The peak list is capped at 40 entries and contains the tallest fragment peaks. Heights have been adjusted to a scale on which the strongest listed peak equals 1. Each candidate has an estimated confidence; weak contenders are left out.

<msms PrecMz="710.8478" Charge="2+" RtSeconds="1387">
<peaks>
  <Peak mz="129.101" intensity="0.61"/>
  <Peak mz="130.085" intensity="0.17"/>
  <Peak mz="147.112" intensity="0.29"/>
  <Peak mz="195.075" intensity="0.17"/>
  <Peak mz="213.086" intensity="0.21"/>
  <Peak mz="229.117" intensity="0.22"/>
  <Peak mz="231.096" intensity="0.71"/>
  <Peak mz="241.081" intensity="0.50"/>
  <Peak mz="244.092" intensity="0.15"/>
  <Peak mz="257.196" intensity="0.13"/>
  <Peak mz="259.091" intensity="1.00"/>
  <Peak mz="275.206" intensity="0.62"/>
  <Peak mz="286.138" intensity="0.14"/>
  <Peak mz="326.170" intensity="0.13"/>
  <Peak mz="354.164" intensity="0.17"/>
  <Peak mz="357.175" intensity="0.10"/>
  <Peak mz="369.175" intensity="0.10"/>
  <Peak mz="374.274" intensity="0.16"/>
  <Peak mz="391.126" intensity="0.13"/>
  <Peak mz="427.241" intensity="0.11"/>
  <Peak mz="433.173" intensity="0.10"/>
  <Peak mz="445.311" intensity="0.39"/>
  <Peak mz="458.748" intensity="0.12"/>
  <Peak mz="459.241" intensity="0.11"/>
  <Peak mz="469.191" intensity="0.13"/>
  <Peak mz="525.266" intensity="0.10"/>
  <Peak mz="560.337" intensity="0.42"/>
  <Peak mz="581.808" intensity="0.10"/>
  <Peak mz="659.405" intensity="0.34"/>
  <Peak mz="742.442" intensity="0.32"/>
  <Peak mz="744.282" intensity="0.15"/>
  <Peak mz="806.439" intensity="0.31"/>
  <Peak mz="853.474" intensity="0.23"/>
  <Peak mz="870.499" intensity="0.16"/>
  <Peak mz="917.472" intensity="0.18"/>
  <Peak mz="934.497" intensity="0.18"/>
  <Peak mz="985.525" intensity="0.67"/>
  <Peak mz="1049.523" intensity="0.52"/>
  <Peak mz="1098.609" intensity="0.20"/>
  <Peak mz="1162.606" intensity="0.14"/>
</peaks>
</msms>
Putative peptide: EEIDQM[Oxidation]VDAVKK
Assignment confidence: confident
Mods: oxidation on M6
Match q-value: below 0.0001
Protein match: Cysteine desulfurase (Fjoh_1178, A5FKQ2)
Location: 387-398
Observed mass: 1419.681 Da
Order not shown by the fragments: none
Fragment matches: 129.10 [y1-H2O+], 130.09 [y1-NH3+], 147.11 [y1+], 229.12 [int(ID)], 231.10 [a2+], 241.08 [b2-H2O+], 244.09 [int(DQ)], 257.20 [y2-H2O+], 259.09 [b2+], 275.21 [y2+], 286.14 [int(VDA)], 354.16 [b3-H2O+], 357.18 [int(IDQ)], 374.27 [y3+], 391.13 [int(DQM[Oxidation])], 433.17 [int(M[Oxidation]VDA)], 445.31 [y4+], 458.75 [y8-H2O++], 459.24 [y8-NH3++], 469.19 [b4-H2O+], 525.27 [y9++], 560.34 [y5+], 581.81 [y10++], 659.41 [y6+], 742.44 [y7-CH4SO+], 744.28 [b6-H2O+], 806.44 [y7+], 870.50 [y8-CH4SO+], 917.47 [y8-NH3+], 934.50 [y8+], 985.53 [y9-CH4SO+], 1049.52 [y9+], 1098.61 [y10-CH4SO+], 1162.61 [y10+]

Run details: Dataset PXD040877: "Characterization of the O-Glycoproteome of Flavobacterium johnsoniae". Species: Flavobacterium johnsoniae UW101. Sample conditions: strain: UW101; material: soluble fraction; extract: SDS-PAGE gel bands, trypsin digest. The digesting enzyme was trypsin. Source instrument: Orbitrap Fusion Lumos.